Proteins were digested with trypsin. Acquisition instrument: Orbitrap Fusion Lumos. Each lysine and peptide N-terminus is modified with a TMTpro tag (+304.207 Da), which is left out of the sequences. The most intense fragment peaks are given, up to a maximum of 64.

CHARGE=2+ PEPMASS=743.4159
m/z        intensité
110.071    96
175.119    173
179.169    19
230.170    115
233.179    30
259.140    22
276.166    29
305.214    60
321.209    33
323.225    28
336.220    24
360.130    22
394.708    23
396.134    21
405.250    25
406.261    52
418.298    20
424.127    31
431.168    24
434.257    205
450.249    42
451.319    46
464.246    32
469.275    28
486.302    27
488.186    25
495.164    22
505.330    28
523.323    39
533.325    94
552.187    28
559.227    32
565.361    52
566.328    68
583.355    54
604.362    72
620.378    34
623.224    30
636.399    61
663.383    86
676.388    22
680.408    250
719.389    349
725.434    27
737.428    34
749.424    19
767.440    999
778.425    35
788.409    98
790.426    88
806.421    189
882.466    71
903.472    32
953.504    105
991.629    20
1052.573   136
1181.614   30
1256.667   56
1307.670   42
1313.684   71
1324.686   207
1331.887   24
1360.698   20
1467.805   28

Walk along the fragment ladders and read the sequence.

The precursor sits at m/z 743.4159 with charge 2+, so the neutral mass is 1484.817 Da.

Reading from the C-terminal end, the y series starts at water plus a proton (19.018):
y1 175.119: +156.101 = R
y2 276.166: +101.047 = T
y4 486.302: +210.136 = a gap that fits L/I + P (order open)
y5 583.355: +97.053 = P
y6 680.408: +97.053 = P
y7 767.440: +87.032 = S
y8 882.466: +115.026 = D
y9 953.504: +71.038 = A
y10 1052.573: +99.069 = V
How far from the last y ion to MH+? 433.25 = E with the terminal +304.21

For the b series, read from the N-terminus and start from a proton (1.007):
b1 434.257: +433.250 = E with the terminal +304.21
b2 533.325: +99.068 = V
b3 604.362: +71.037 = A
b4 719.389: +115.027 = D
b5 806.421: +87.032 = S
b6 903.472: +97.051 = P

Partial sequence: EVADSPP[gap 210.136]TR.

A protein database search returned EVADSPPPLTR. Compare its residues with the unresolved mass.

210.136 = PL (calculated 210.137)
The whole peptide comes to 1484.816 Da, against 1484.817 measured.

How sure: 99%
Identified fragments:
mz,ion
175.119,y1
259.140,y2-NH3
276.166,y2
305.214,intact tag
405.250,int. PPPL
406.261,a1
434.257,b1
469.275,y4-NH3
486.302,y4
505.330,a2
533.325,b2
566.328,y5-NH3
583.355,y5
604.362,b3
663.383,y6-NH3
680.408,y6
719.389,b4
749.424,y7-H2O
767.440,y7
778.425,a5
788.409,b5-H2O
806.421,b5
882.466,y8
903.472,b6
953.504,y9
1052.573,y10